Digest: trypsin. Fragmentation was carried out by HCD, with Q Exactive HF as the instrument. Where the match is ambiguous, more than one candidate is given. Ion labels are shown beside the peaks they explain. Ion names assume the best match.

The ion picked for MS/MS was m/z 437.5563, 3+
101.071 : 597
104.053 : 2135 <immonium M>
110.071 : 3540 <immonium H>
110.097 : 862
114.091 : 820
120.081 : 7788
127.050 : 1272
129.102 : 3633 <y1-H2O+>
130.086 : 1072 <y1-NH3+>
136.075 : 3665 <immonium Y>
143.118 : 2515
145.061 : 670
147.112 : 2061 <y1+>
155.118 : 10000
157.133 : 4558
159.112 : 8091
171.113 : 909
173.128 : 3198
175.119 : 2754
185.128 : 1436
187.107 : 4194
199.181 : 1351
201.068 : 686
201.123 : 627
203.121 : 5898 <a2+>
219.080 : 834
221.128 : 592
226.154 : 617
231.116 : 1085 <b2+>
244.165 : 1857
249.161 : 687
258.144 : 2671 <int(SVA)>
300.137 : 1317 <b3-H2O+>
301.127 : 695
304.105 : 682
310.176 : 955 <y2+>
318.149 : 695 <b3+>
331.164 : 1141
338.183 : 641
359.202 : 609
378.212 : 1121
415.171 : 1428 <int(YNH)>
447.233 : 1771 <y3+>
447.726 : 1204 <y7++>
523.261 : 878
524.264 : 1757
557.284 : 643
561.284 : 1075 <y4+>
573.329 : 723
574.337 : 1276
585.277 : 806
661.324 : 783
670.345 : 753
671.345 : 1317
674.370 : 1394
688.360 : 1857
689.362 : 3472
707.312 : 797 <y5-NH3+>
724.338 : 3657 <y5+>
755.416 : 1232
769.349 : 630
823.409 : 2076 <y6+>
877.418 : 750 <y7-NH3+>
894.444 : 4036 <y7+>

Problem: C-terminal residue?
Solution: K, lysine.

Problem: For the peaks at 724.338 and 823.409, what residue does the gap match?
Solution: The gap is 99.071, which matches valine (V), residue mass 99.068.

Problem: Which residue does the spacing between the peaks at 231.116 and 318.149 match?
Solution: The gap amounts to 87.033; the matching residue is serine (S) at residue mass 87.032.

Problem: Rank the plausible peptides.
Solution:
1. VMSVAVYNHYK, probability 99%

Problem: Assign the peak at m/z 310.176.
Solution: Ion: y2+. m/z: 310.176. Corresponds to the last 2 residues (YK), charge 1+.

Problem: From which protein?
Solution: ATP-dependent Clp protease ATP-binding subunit ClpX (clpX, A0A1H4N1B5, Maribacter dokdonensis), residues 82 to 92 (shared; other genes: 1).